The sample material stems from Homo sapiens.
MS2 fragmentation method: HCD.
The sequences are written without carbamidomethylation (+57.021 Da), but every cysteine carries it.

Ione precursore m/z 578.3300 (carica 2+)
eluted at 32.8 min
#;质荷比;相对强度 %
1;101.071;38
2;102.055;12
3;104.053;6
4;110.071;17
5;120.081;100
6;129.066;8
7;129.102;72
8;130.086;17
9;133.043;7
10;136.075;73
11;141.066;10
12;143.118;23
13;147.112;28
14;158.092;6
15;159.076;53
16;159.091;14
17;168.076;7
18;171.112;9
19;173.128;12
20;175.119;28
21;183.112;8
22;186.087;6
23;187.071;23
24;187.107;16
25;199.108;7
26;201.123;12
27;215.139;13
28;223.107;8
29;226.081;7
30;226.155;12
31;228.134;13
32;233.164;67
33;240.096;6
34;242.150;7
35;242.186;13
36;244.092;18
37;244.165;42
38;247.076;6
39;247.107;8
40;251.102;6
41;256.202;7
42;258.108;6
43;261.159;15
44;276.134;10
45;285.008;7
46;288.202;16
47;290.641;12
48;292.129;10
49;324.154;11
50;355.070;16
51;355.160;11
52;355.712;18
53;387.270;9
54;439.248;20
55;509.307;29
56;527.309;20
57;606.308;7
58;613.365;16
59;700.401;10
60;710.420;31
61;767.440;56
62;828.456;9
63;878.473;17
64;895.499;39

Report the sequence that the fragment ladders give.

Precursor m/z 578.3300, charge 2+, neutral mass 1154.645 Da.

From a start of water plus a proton (19.018), the y ions read from the C-terminal end:
y1 175.119: +156.101 = R
y2 288.202: +113.083 = L/I
y3 387.270: +99.068 = V
y5 613.365: +226.095 = maybe E + P; order not shown
y6 710.420: +97.055 = P
y7 767.440: +57.020 = G
y8 895.499: +128.059 = Q
Last y -> MH+ (whole peptide): 260.15 = maybe F + L/I; order not shown

Together the steps give [260.15]QGP[226.095]VLR, with each open stretch written as its mass. Leu and Ile weigh the same, so both are written L.

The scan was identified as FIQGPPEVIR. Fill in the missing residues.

FI accounts for the 260.15 gap (calc. 260.152).
PE accounts for the 226.095 gap (calc. 226.095).
Total: 1154.645 Da calculated, 1154.645 Da from the precursor.

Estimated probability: 99%
Peak annotations: 101.071 = imm. Q | 102.055 = imm. E | 120.081 = imm. F | 158.092 = y1-NH3 | 175.119 = y1 | 233.164 = a2 | 261.159 = b2 | 288.202 = y2 | 324.154 = int(PPE) | 355.712 = y6^2 | 387.270 = y3 | 439.248 = y8-H2O^2 | 613.365 = y5 | 710.420 = y6 | 767.440 = y7 | 878.473 = y8-NH3 | 895.499 = y8